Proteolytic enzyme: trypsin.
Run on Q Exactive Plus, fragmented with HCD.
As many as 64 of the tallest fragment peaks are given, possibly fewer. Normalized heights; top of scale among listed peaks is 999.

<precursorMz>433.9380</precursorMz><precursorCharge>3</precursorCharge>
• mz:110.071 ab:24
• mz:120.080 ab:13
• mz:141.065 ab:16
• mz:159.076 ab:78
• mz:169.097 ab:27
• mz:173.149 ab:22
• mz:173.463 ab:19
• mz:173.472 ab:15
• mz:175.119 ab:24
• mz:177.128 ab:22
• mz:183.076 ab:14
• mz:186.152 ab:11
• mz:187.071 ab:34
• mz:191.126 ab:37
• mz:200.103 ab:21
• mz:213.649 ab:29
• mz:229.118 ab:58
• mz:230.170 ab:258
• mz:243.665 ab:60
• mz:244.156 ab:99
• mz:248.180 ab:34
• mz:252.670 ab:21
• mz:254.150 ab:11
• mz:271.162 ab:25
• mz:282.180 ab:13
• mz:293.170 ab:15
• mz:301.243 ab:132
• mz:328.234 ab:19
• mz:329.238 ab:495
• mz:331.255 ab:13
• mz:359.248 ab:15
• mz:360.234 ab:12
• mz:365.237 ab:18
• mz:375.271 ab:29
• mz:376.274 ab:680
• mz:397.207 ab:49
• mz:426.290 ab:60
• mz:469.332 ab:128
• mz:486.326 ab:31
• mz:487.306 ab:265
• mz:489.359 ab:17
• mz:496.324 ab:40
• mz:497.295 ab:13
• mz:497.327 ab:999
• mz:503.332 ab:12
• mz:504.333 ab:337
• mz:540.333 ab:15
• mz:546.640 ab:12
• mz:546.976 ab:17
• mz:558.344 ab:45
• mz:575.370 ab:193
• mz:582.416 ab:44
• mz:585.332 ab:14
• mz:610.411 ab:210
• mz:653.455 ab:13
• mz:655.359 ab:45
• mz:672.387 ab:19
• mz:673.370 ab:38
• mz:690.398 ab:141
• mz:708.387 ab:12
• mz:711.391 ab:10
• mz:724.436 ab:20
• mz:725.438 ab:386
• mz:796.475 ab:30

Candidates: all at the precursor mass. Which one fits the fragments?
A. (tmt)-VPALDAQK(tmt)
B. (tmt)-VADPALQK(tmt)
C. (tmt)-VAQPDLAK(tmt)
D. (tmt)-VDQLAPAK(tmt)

A, i.e. (tmt)-VPALDAQK(tmt). Matches (b and y ions) = 11 for A, 5 for B, 2 for C and 2 for D.

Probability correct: 0.99
Peak identities: {"159.076": "internal DA-CO", "169.097": "internal PA", "187.071": "internal DA", "200.103": "internal AQ", "229.118": "internal LD", "230.170": "cleaved tag", "244.156": "y_2-NH3++", "252.670": "y_2++", "282.180": "internal PAL", "301.243": "a_1", "329.238": "b_1", "359.248": "y_1-NH3", "376.274": "y_1", "397.207": "internal PALD", "426.290": "b_2", "469.332": "a_3", "486.326": "y_2-H2O", "487.306": "y_2-NH3", "497.327": "b_3", "504.333": "y_2", "558.344": "y_3-NH3", "575.370": "y_3", "582.416": "a_4", "610.411": "b_4", "672.387": "y_4-H2O", "673.370": "y_4-NH3", "690.398": "y_4", "725.438": "b_5", "796.475": "b_6"}